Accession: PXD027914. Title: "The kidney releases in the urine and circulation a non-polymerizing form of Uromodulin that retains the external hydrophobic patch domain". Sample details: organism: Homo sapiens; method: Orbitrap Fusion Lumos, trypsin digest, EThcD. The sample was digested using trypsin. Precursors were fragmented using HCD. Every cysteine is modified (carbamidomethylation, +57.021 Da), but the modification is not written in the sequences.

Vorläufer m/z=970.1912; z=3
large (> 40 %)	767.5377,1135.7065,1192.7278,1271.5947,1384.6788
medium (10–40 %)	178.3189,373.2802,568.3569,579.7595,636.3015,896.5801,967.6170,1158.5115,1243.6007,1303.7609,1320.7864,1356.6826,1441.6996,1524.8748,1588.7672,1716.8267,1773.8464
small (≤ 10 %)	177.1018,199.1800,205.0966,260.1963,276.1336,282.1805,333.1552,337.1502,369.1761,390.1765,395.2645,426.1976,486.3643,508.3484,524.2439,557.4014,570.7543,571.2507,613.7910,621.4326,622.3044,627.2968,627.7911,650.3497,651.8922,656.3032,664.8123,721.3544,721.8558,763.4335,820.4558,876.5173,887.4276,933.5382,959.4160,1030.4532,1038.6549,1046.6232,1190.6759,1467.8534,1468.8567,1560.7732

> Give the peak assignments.
177.1018 internal GF-CO | 205.0966 internal GF | 260.1963 y2 | 276.1336 internal FQ | 282.1805 internal PIA | 333.1552 internal GFQ | 369.1761 internal PAAE | 373.2802 y3 | 390.1765 internal GFQG | 395.2645 internal PIAI | 486.3643 y4 | 508.3484 internal PIAIL | 557.4014 y5 | 568.3569 y11++ | 570.7543 b12-H2O++ | 571.2507 b12-NH3++ | 579.7595 b12++ | 621.4326 internal PIAILL | 627.2968 b13-H2O++ | 627.7911 b13-NH3++ | 636.3015 b13++ | 651.8922 y13-H2O++ | 721.3544 b15++ | 721.8558 b15++ M+1 | 767.5377 y7 | 887.4276 b18++ | 896.5801 y8 | 959.4160 b10 | 967.6170 y9 | 1030.4532 b11 | 1038.6549 y10 | 1135.7065 y11 | 1158.5115 b12 | 1192.7278 y12 | 1243.6007 a13 | 1271.5947 b13 | 1303.7609 y13-NH3 | 1320.7864 y13 | 1356.6826 a14 | 1384.6788 b14 | 1441.6996 b15 | 1467.8534 y14 | 1468.8567 y14 M+1 | 1524.8748 y15 | 1560.7732 a16 | 1588.7672 b16 | 1716.8267 b17 | 1773.8464 b18

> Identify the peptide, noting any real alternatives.
1) GGSNSGLRDDAQLIGFQGPAAEPIAILLK: 0.99

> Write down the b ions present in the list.
b10, b11, b12, b13, b14, b15, b16, b17 and b18.